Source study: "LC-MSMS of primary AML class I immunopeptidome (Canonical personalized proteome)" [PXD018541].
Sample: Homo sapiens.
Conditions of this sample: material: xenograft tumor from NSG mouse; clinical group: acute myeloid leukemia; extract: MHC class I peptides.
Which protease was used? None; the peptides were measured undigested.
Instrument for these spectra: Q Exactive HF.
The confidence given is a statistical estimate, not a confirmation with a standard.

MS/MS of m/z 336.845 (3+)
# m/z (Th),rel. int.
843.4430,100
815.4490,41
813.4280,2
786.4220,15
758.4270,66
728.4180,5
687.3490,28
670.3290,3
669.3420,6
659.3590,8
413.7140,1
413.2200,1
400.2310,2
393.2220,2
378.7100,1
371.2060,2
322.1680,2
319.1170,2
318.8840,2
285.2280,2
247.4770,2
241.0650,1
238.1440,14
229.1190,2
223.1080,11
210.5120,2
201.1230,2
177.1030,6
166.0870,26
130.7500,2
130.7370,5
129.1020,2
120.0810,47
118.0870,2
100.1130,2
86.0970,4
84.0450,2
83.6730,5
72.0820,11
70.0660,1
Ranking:
1. REGRTSVGF, 90%
Calculated monoisotopic mass: 1007.5148 Da | Matched intensity: 83% | Taxon: Homo sapiens | Precursor neutral mass: 1007.513 Da | Order not fixed by the main ion series: R1-S6
Fragment annotation: 72.0820 -> immonium V; 84.0450 -> immonium E-H2O; 120.0810 -> immonium F; 166.0870 -> y1; 223.1080 -> y2; 413.2200 -> b8-H2O++; 413.7140 -> b8-NH3++; 659.3590 -> a6; 669.3420 -> b6-H2O; 670.3290 -> b6-NH3; 687.3490 -> b6; 758.4270 -> a7; 786.4220 -> b7; 815.4490 -> a8; 843.4430 -> b8